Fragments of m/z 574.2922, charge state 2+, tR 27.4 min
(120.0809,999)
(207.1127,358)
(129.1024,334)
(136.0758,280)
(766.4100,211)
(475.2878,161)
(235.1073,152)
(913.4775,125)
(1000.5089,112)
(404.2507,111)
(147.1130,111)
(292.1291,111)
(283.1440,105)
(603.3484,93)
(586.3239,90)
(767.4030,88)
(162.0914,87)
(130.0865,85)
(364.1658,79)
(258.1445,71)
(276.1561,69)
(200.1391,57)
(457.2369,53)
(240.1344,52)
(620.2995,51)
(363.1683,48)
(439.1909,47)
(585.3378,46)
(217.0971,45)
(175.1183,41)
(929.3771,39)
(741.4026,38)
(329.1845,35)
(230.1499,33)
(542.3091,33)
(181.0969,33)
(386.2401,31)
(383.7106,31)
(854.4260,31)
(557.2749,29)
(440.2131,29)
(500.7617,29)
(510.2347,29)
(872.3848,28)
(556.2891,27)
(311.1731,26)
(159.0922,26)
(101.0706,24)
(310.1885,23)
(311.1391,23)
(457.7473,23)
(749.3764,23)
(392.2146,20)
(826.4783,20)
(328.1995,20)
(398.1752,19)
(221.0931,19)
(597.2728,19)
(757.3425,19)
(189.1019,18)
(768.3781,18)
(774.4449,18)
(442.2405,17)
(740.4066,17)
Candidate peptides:
#1 FSFYQAKEK (confidence 99%)
Molecular formula: C55H78N12O15 | Calculated mass: 1146.5710 Da | Precursor error: -1.0 ppm | Bonds covered: 8 of 8 | Residues the ladder does not order: none
Peak identities:
(120.0809,999) [Imm-F]
(207.1127,358) [a2]
(129.1024,334) [y1-H2O]
(136.0758,280) [Imm-Y]
(766.4100,211) [y6]
(475.2878,161) [y4]
(235.1073,152) [b2]
(913.4775,125) [y7]
(1000.5089,112) [y8]
(404.2507,111) [y3]
(147.1130,111) [y1]
(292.1291,111) [int. YQ]
(283.1440,105) [int. FY-CO]
(603.3484,93) [y5]
(586.3239,90) [y5-NH3]
(767.4030,88) [n/a]
(162.0914,87) [n/a]
(130.0865,85) [y1-NH3]
(364.1658,79) [b3-H2O]
(258.1445,71) [y2-H2O]
(276.1561,69) [y2]
(200.1391,57) [int. AK]
(457.2369,53) [y7 2+]
(240.1344,52) [n/a]
(620.2995,51) [n/a]
(363.1683,48) [int. YQA]
(439.1909,47) [n/a]
(585.3378,46) [y5-H2O]
(217.0971,45) [b2-H2O]
(175.1183,41) [n/a]
(929.3771,39) [n/a]
(741.4026,38) [n/a]
(329.1845,35) [int. AKE]
(230.1499,33) [n/a]
(542.3091,33) [n/a]
(181.0969,33) [n/a]
(386.2401,31) [y3-H2O]
(383.7106,31) [y6 2+]
(854.4260,31) [b7-H2O]
(557.2749,29) [n/a]
(440.2131,29) [n/a]
(500.7617,29) [y8 2+]
(510.2347,29) [int. FYQA]
(872.3848,28) [n/a]
(556.2891,27) [n/a]
(311.1731,26) [int. AKE-H2O]
(159.0922,26) [n/a]
(101.0706,24) [Imm-Q]
(310.1885,23) [n/a]
(311.1391,23) [int. FY]
(457.7473,23) [n/a]
(749.3764,23) [y6-NH3]
(392.2146,20) [n/a]
(826.4783,20) [n/a]
(328.1995,20) [int. QAK]
(398.1752,19) [n/a]
(221.0931,19) [n/a]
(597.2728,19) [n/a]
(757.3425,19) [n/a]
(189.1019,18) [n/a]
(768.3781,18) [n/a]
(774.4449,18) [n/a]
(442.2405,17) [n/a]
(740.4066,17) [n/a]

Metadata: Recorded for this sample: run type: standard. Fragmentation: HCD. The peptides are synthetic standards.